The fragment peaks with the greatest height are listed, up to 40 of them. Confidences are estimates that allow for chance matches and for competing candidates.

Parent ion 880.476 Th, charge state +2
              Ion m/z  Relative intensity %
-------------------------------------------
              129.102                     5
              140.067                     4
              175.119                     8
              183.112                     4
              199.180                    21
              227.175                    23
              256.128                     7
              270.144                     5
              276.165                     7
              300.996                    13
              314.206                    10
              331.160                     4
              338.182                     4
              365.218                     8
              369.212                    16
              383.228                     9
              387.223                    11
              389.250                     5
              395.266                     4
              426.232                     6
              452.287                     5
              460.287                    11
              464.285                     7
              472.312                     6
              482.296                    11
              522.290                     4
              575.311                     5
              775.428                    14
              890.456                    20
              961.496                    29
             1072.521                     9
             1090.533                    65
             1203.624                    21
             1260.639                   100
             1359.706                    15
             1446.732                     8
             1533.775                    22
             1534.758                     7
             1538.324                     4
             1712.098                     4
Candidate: ILSSVGIEADK[Lactyl]DALTR (probable)
Modified residues: lactylation on K11 | Formula: C75H130N20O28 | Theoretical neutral mass: 1758.9363 Da | Explained intensity: 79% | Bonds covered: 14 of 15 | Protein: Large ribosomal subunit protein P2 (LOC113213871, A0A6J1T7K4) | Residues the ladder does not order: none
Annotation:
  175.119 y1
  199.180 a2
  227.175 b2
  276.165 y2
  314.206 b3
  331.160 int(SSVG)
  383.228 b4-H2O
  387.223 int(LSSV)
  389.250 y3
  460.287 y4
  482.296 b5-H2O
  575.311 y5
  775.428 y6
  890.456 y7
  961.496 y8
  1072.521 y9-H2O
  1090.533 y9
  1203.624 y10
  1260.639 y11
  1359.706 y12
  1446.732 y13
  1533.775 y14

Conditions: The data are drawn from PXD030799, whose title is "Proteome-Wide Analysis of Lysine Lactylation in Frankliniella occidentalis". The sample comes from Frankliniella sp. BIOUG14947-G11. Experimental condition: material: whole insect; extract: anti-lactyllysine immunoaffinity enrichment. The digesting enzyme was trypsin. Spectra were recorded on Q Exactive HF using HCD fragmentation.